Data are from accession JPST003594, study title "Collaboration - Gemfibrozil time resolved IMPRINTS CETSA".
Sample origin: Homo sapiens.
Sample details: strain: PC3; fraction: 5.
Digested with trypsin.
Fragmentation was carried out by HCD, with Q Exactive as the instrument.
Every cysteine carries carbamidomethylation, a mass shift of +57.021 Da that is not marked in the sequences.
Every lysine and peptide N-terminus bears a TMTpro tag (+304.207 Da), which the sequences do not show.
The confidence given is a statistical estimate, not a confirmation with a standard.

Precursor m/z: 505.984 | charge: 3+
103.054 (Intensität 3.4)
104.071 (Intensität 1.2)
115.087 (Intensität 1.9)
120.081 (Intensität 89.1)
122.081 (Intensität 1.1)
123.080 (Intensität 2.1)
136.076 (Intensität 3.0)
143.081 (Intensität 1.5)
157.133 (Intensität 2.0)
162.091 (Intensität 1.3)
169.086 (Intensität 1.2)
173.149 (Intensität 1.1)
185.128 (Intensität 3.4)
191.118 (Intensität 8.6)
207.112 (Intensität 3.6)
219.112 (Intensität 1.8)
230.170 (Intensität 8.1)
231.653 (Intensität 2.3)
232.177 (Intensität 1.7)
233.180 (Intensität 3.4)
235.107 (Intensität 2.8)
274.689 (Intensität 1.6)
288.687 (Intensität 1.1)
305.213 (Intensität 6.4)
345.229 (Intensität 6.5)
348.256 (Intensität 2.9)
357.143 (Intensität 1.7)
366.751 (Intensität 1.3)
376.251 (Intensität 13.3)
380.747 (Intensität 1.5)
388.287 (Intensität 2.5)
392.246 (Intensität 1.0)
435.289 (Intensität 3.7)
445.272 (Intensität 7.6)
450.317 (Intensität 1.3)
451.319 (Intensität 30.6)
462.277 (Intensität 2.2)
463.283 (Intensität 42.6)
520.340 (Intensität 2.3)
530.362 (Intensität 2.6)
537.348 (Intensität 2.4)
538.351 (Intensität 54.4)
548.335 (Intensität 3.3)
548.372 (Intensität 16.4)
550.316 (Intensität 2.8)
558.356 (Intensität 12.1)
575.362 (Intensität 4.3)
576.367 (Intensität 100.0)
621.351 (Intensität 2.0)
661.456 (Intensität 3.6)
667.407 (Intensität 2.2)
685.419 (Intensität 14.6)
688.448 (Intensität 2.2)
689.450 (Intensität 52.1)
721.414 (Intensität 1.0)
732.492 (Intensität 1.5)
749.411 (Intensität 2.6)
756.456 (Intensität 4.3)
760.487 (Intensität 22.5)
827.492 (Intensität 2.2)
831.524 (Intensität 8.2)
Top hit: ASILAAFSK
Estimated confidence: high, 99%
Also possible: nothing close
Modifications: only the fixed ones | Molecular formula: C58[13C]14H120N12[15N]4O18 | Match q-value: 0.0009 | Taxon: Homo sapiens | Termini: one end was not made by the enzyme | Order not shown by the fragments: none
Fragment annotation:
| m/z | ion |
|---|---|
| 576.367 | b3 |
| 120.081 | imm. F |
| 538.351 | y2 |
| 689.450 | b4 |
| 463.283 | b2 |
| 451.319 | y1 |
| 760.487 | b5 |
| 548.372 | a3 |
| 685.419 | y3 |
| 376.251 | b1 |
| 558.356 | b3-H2O |
| 191.118 | internal AF-CO |
| 831.524 | b6 |
| 445.272 | b2-H2O |
| 305.213 | whole tag |
| 756.456 | y4 |
| 435.289 | a2 |
| 207.112 | internal FS-CO |
| 661.456 | a4 |
| 185.128 | internal LA |
| 348.256 | a1 |
| 235.107 | internal FS |
| 520.340 | y2-H2O |
| 667.407 | y3-H2O |
| 462.277 | y6-NH3^2+ |
| 827.492 | y5 |
| 157.133 | internal LA-CO |
| 115.087 | internal AA-CO |
| 219.112 | internal AF |
| 143.081 | internal AA |
| 732.492 | a5 |